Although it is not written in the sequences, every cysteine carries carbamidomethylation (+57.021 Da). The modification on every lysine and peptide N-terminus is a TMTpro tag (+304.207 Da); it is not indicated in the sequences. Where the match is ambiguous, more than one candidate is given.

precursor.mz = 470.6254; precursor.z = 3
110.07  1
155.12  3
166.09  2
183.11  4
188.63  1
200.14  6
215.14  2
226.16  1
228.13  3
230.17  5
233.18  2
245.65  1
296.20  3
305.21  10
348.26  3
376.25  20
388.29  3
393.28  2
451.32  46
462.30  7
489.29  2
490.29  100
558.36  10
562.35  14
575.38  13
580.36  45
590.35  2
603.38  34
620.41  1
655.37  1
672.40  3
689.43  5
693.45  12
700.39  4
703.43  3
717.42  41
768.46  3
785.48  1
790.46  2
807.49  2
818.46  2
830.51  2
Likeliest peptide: ANINIEK (confident)
Modified residues: only the fixed ones; Molecular formula: C50[13C]14H110N12[15N]4O18; Calculated monoisotopic mass: 1408.8535 Da; Backbone bonds with an ion: 6 of 6; Order not fixed by the main ion series: none
Fragment assignments: 490.29 is b2, 451.32 is y1, 580.36 is y2, 717.42 is b4, 603.38 is b3, 376.25 is b1, 562.35 is y2-18, 575.38 is a3, 693.45 is y3, 305.21 is cleaved tag, 462.30 is a2, 200.14 is int NI-28, 689.43 is a4, 700.39 is b4-17, 228.13 is int NI, 348.26 is a1, 807.49 is y4, 830.51 is b5, 790.46 is y4-17, 226.16 is y1^2+

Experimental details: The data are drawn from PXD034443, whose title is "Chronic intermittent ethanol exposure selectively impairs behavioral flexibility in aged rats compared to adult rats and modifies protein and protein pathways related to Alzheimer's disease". Source species: Rattus norvegicus. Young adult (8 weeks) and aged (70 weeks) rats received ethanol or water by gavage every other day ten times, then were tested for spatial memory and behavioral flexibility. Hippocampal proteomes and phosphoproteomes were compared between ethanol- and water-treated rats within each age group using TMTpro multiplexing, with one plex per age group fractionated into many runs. Sample conditions: material: hippocampus; time: young adult (8 weeks old at start); tmt mix: ethanol gavage and water gavage rats; fraction: 6. The sample was digested using trypsin. Data were collected on Q Exactive HF.